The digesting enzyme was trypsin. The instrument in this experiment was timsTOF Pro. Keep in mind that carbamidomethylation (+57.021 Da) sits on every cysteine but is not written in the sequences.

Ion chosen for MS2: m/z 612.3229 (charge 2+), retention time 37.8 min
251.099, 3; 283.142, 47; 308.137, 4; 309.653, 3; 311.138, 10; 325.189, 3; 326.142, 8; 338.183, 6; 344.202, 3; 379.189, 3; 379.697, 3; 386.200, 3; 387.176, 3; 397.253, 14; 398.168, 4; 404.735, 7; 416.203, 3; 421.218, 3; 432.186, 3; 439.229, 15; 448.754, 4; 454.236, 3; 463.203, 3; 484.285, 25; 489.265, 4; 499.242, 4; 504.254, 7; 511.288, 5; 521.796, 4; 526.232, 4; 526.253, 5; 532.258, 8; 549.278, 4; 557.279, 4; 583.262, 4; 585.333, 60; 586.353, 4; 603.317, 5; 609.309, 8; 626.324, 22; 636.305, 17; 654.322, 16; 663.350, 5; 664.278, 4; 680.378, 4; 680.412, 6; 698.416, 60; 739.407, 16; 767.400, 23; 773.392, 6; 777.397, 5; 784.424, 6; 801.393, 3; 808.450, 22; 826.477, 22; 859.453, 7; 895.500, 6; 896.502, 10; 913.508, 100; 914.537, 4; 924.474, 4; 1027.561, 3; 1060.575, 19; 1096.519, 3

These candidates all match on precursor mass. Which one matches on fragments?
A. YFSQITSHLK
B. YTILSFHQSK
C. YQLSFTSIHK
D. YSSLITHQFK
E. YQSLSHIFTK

YFSQITSHLK, option A. Matched ions (b and y): 10 for A, 1 for B, 4 for C, 2 for D and 1 for E.

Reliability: secure, 99%
Peaks accounted for: 913.508 -> y8, 585.333 -> y5, 698.416 -> y6, 283.142 -> a2, 484.285 -> y4, 826.477 -> y7, 1060.575 -> y9, 439.229 -> internal ITSH, 397.253 -> y3, 311.138 -> b2, 326.142 -> internal TSH, 404.735 -> y7-H2O++, 895.500 -> y8-H2O, 338.183 -> internal SHL, 680.412 -> y6-H2O, 603.317 -> p-H2O++, 526.232 -> b4, 398.168 -> b3